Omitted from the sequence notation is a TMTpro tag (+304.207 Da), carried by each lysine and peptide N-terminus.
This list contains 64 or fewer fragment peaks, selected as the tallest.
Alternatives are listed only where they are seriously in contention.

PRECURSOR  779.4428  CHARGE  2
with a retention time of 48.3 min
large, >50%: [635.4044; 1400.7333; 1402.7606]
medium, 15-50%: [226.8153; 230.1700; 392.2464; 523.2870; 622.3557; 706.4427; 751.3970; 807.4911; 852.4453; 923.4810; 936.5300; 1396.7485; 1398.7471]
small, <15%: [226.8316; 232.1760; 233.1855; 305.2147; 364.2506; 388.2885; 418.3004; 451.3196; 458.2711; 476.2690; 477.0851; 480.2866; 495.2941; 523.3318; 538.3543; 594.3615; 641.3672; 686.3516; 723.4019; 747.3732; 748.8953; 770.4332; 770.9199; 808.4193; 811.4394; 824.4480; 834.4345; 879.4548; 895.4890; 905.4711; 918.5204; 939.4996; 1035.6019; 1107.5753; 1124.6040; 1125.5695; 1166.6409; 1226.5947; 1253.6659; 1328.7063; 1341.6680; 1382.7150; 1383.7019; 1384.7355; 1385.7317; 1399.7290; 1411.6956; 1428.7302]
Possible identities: {"SMVETAPSK": "99%"}
Modifications: only the fixed ones
Elemental formula: C55[13C]14H118N12[15N]4O21S
Calculated mass: 1556.8729 Da
Mass error: -1.2 ppm
Cleavages seen: 8 of 8
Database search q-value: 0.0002
Fragment assignments: 451.3196 y1, 538.3543 y2, 635.4044 y3, 706.4427 y4, 807.4911 y5, 936.5300 y6, 1035.6019 y7, 1166.6409 y8, 392.2464 b1, 523.2870 b2, 622.3557 b3, 751.3970 b4, 852.4453 b5, 923.4810 b6, 1107.5753 b8, 918.5204 y6-H2O, 834.4345 b5-H2O, 905.4711 b6-H2O, 364.2506 a1, 495.2941 a2, 594.3615 a3, 723.4019 a4, 824.4480 a5, 895.4890 a6, 770.4332 p-H2O++, 305.2147 tag ion

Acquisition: The digesting enzyme was trypsin. Which instrument? Orbitrap Fusion Lumos.